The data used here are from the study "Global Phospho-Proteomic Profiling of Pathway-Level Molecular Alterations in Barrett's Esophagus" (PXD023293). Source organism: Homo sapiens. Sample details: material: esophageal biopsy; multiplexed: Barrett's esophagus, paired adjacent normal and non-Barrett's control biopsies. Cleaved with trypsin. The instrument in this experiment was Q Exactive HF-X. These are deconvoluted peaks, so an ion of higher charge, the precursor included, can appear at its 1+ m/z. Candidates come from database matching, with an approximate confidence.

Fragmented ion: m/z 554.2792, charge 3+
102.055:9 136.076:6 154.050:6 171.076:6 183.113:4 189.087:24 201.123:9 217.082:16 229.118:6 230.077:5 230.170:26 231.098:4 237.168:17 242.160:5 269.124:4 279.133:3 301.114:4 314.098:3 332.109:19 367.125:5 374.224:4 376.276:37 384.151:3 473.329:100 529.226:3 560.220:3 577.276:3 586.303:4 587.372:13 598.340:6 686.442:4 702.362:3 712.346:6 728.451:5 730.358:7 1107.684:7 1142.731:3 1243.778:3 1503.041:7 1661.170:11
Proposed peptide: SEDLDNATEVNPK[TMT6plex]
Match confidence: near certain, 99%
Mods: a TMT 6/10/11-plex tag on K13; Molecular formula: C66[13C]4H114N17[15N]O28; Cleavages seen: 7 of 12; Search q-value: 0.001; Taxon: Homo sapiens
Interpreted peaks:
473.33 y2
376.28 y1
230.17 whole tag
189.09 a2
332.11 b3
237.17 y2^2
217.08 b2
587.37 y3
201.12 internal DL-CO
102.06 E immonium
229.12 internal DL
230.08 internal DN
301.11 internal DNA
231.10 internal TE
686.44 y4
560.22 b5
314.10 b3-H2O